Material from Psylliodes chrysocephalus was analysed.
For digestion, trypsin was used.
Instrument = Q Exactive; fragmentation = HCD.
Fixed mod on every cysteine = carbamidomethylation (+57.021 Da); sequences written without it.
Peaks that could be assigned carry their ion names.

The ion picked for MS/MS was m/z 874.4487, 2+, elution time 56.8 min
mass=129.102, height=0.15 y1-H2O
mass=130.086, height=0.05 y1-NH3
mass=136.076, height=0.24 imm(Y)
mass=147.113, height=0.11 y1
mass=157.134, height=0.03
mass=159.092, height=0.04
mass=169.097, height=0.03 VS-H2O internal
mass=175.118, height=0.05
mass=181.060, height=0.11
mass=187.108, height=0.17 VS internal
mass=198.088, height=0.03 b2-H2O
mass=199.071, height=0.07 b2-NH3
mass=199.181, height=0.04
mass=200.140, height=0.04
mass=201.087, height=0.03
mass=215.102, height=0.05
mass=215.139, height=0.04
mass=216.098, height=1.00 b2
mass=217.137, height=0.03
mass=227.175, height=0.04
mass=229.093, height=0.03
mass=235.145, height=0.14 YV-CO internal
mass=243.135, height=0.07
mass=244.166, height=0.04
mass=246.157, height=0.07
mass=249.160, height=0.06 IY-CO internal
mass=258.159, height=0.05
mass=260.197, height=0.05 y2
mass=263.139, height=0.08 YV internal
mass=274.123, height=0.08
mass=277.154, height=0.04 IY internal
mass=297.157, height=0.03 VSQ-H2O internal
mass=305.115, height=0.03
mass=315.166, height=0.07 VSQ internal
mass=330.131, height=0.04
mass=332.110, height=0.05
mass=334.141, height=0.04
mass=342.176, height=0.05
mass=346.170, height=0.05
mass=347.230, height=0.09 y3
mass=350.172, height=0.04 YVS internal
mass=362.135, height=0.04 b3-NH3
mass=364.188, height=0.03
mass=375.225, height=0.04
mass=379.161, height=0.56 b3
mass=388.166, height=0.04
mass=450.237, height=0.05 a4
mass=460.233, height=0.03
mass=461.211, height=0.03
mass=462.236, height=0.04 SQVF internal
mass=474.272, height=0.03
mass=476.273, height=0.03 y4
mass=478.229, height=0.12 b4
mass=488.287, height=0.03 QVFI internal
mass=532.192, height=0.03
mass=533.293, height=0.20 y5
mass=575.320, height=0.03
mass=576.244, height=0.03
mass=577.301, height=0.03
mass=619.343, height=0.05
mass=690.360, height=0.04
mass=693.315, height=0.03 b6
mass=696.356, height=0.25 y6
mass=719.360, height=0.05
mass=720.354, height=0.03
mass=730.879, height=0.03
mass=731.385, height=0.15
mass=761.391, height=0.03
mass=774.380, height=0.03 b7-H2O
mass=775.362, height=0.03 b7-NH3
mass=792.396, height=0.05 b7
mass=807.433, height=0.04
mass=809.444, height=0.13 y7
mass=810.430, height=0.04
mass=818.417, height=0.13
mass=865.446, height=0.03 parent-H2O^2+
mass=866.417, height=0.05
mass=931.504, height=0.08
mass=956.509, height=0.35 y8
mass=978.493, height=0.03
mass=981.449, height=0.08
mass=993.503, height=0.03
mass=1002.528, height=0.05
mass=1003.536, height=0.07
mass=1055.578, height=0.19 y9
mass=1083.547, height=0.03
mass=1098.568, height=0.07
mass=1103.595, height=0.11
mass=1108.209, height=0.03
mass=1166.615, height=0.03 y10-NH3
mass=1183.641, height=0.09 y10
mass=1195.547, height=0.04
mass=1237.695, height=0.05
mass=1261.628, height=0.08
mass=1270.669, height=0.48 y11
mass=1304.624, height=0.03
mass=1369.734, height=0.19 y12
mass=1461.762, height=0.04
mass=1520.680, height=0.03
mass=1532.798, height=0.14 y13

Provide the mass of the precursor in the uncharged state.
Take the m/z, subtract 1.00728, multiply what remains by 2, and you get 1746.883 Da.

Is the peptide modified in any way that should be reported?
Negative.

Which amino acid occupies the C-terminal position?
K, lysine.

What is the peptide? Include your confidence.
SQYVSQVFIYGESLK (99%)